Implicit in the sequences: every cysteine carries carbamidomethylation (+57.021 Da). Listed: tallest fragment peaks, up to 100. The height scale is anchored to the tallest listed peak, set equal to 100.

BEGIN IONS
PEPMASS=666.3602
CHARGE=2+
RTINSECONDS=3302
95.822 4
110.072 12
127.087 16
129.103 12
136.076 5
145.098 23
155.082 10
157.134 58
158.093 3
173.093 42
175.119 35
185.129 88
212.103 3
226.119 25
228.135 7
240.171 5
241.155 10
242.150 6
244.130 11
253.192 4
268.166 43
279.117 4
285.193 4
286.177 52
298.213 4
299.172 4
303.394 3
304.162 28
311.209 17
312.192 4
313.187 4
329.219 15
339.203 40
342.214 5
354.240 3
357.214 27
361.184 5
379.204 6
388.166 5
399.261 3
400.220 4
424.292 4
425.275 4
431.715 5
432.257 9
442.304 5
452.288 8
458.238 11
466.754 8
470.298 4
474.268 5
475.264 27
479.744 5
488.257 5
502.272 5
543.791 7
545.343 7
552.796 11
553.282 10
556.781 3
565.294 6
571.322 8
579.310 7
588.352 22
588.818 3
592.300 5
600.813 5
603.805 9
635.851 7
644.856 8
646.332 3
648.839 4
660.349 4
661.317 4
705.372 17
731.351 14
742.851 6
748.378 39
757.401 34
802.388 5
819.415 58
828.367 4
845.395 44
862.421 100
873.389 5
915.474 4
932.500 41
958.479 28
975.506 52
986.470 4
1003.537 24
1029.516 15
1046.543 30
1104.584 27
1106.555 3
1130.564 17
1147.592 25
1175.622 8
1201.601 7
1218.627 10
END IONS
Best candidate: IATALNCLK[+43.0058]ER
Assignment confidence: 90%
Also possible: none found
Modified residues: carbamylation on K9; Precursor error: +2.3 ppm; Matched intensity: 67%; Backbone bonds with an ion: 10 of 10; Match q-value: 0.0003; Observed mass: 1330.706 Da; Residues the ladder does not order: none
Assigned peaks: y6 862.421; b2 185.129; a2 157.134; y7 975.506; b3 286.177; y6-17 845.395; b3-18 268.166; internal-AT 173.093; b4-18 339.203; y5 748.378; y1 175.119; y8 1046.543; y7-17 958.479; y2 304.162; y3 475.264; b4 357.214; y9 1147.592; internal-ATA-18 226.119; internal-AT-28 145.098; y4 588.352; y9-17 1130.564; a4 329.219; y8-17 1029.516; y5-17 731.351; y3-17 458.238; internal-ATA 244.130; internal-AT-18 155.082; y10 1218.627; y4-17 571.322; b5-18 452.288; b10^2 579.310; y10-17 1201.601; internal-LN 228.135; y9-18^2 565.294; a5 442.304; y10-18^2 600.813; y7^2 488.257; y6^2 431.715; internal-LNC 388.166; y7-17^2 479.744; b5 470.298; internal-ALN 299.172; internal-LK[+43.0058] 285.193; internal-TALN 400.220; y1-17 158.093

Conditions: organism=Methanococcus maripaludis. Sample conditions: strain: JJ (DSM 2067); genome: CP026606; material: cells; medium: McSe medium. The peptides result from digestion with trypsin. Spectra were acquired by HCD fragmentation; the instrument was Q Exactive.